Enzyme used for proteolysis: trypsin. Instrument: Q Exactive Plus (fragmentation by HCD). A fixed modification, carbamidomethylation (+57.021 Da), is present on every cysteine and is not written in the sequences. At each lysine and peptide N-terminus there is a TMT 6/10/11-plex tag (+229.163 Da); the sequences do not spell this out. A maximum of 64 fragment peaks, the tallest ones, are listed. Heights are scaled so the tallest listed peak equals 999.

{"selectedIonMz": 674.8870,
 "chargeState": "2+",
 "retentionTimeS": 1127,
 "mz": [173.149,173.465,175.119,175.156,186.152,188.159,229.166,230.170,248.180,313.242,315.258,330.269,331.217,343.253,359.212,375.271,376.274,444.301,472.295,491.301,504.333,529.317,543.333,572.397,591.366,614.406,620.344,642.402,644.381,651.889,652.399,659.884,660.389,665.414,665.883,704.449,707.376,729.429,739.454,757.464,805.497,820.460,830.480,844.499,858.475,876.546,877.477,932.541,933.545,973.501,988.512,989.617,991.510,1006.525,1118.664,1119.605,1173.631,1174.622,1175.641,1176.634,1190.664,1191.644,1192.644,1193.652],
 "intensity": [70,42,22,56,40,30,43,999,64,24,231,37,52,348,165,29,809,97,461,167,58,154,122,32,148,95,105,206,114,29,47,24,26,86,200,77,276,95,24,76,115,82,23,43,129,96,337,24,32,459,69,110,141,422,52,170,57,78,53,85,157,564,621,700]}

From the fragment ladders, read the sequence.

Precursor neutral mass is 1347.759 Da (m/z 674.8870, charge state 2+).

The y series goes from the C-terminus, and its starting value is water plus a proton (19.018):
y1 376.274: +357.256 = K(+229.16)
y2 491.301: +115.027 = D
y3 620.344: +129.043 = E
y4 707.376: +87.032 = S
y5 820.460: +113.084 = L/I
y6 877.477: +57.017 = G
y7 1006.525: +129.048 = E
What remains between the final y ion and the whole peptide (MH+)? 342.24 = L/I with the terminal +229.16

b ladder, starting at 1.007 for a proton, read from the N-terminus:
b1 343.253: +342.246 = L/I with the terminal +229.16
b2 472.295: +129.042 = E
b3 529.317: +57.022 = G
b4 642.402: +113.085 = L/I
b5 729.429: +87.027 = S
b6 858.475: +129.046 = E
b7 973.501: +115.026 = D
MH+ minus water minus the last b ion: 357.26 = K(+229.16)

IEGLSEDK is the matched peptide, and its calculated mass is 1347.765 Da. Note that the steps do not separate L from I.

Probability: 99%
Peak annotations:
ion	m/z
intact tag	230.170
a_1	315.258
b_1	343.253
y_1	376.274
a_2	444.301
b_2	472.295
y_2	491.301
b_3	529.317
a_4	614.406
y_3	620.344
b_4	642.402
parent-H2O^2	665.883
y_4	707.376
b_5	729.429
y_5	820.460
a_6	830.480
b_6	858.475
y_6	877.477
b_7	973.501
y_7-H2O	988.512
y_7	1006.525